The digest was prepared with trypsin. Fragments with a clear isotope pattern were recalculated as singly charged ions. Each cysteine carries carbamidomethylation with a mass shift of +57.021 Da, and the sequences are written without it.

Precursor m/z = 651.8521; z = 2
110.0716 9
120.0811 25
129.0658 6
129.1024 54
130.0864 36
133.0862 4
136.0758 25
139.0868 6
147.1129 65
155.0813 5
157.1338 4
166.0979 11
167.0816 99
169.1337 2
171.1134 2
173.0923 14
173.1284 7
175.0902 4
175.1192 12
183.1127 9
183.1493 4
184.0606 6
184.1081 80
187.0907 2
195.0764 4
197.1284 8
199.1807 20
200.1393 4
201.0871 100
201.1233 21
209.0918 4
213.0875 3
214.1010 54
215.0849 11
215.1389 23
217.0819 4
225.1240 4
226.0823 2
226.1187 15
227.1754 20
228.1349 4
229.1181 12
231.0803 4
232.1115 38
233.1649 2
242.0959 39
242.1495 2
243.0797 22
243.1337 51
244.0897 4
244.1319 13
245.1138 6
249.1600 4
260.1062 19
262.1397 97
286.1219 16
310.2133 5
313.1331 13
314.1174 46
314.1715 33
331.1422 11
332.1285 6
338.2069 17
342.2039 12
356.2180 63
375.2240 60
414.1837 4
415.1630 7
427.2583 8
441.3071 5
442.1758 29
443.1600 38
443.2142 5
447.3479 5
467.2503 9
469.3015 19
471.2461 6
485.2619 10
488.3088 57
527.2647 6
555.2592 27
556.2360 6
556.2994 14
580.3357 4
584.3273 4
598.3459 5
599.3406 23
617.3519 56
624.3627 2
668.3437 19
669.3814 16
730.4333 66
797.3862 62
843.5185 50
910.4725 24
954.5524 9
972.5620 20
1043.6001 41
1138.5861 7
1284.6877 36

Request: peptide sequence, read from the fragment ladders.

In neutral form, the 2+ precursor at m/z 651.8521 has a mass of 1301.690 Da.

Start at 19.018 (water plus a proton) and follow the y series from the C-terminus:
y1 147.1129: +128.0951 = K
y2 262.1397: +115.0268 = D
y3 375.2240: +113.0843 = L/I
y4 488.3088: +113.0848 = L/I
y5 617.3519: +129.0431 = E
y6 730.4333: +113.0814 = L/I
y7 843.5185: +113.0852 = L/I
y8 972.5620: +129.0435 = E
y9 1043.6001: +71.0381 = A
The whole peptide (MH+) lies 259.10 above the last y ion, matching a gap consistent with C(+57.02) + V, or M + Q

The b ions, taken from the N-terminus, build up from a proton (1.007):
b2 260.1062: +259.0989 = a gap consistent with C(+57.02) + V, or M + Q
b3 331.1422: +71.0360 = A

From these steps alone: <259.0989>AELLELLDK. Read L as L or I.

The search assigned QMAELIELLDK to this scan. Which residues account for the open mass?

259.0989 Da is QM, whose residues add up to 259.099.
The peptide's calculated mass is 1301.690 Da.

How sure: confident
Matched peaks: 147.1129 [y1 +K]; 262.1397 [y2 +D]; 375.2240 [y3 +L]; 488.3088 [y4 +L]; 617.3519 [y5 +E]; 730.4333 [y6 +I]; 843.5185 [y7 +L]; 972.5620 [y8 +E]; 1043.6001 [y9 +A]; 260.1062 [b2 +QM]; 331.1422 [b3 +A]; 129.1024 [y1-H2O]; 130.0864 [y1-NH3]; 244.1319 [y2-H2O]; 245.1138 [y2-NH3]; 599.3406 [y5-H2O]; 954.5524 [y8-H2O]; 242.0959 [b2-H2O]; 243.0797 [b2-NH3]; 313.1331 [b3-H2O]; 314.1174 [b3-NH3]; 442.1758 [b4-H2O]; 443.1600 [b4-NH3]; 555.2592 [b5-H2O]; 668.3437 [b6-H2O]; 797.3862 [b7-H2O]; 910.4725 [b8-H2O]; 1138.5861 [b10-H2O]; 232.1115 [a2]; 173.0923 [int(AE-CO)]; 199.1807 [int(LI-CO)]; 201.0871 [int(AE)]; 201.1233 [int(LD-CO)]; 215.1389 [int(EL-CO)]; 225.1240 [int(EL-H2O)]; 227.1754 [int(LI)]; 229.1181 [int(LD)]; 243.1337 [int(EL)]; 314.1715 [int(AEL)]; 332.1285 [int(MAE)]; 338.2069 [int(ELI-H2O)]; 342.2039 [int(LLD)]; 356.2180 [int(ELI)]; 427.2583 [int(AELI)]; 469.3015 [int(LIEL)]; 471.2461 [int(ELLD)]; 485.2619 [int(ELIE)]